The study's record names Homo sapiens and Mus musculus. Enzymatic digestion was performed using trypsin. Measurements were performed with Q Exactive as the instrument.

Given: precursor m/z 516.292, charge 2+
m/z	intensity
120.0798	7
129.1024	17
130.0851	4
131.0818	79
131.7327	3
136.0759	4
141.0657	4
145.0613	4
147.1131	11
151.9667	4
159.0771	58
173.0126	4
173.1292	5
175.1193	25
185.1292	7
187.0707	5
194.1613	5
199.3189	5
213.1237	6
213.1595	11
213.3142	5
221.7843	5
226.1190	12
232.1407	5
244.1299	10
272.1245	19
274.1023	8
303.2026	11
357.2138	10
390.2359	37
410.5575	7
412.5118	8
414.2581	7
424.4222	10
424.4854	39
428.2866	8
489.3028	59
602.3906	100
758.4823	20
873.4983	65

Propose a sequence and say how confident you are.
SADGVIVSGVK (prob. 0.99)

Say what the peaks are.
129.1024 (y1-H2O); 130.0851 (y1-NH3); 131.0818 (a2); 141.0657 (b2-H2O); 145.0613 (internal-SG); 147.1131 (y1); 159.0771 (b2); 187.0707 (internal-AD); 213.1595 (internal-VI); 226.1190 (internal-VSG-H2O); 244.1299 (internal-VSG); 272.1245 (internal-DGV); 274.1023 (b3); 303.2026 (y3); 357.2138 (internal-IVSG); 390.2359 (y4); 489.3028 (y5); 602.3906 (y6); 758.4823 (y8); 873.4983 (y9)

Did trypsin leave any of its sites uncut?
No, none.

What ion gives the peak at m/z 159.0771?
The signal at m/z 159.0771 is annotated b2: the first 2 residues (SA), charge 1+.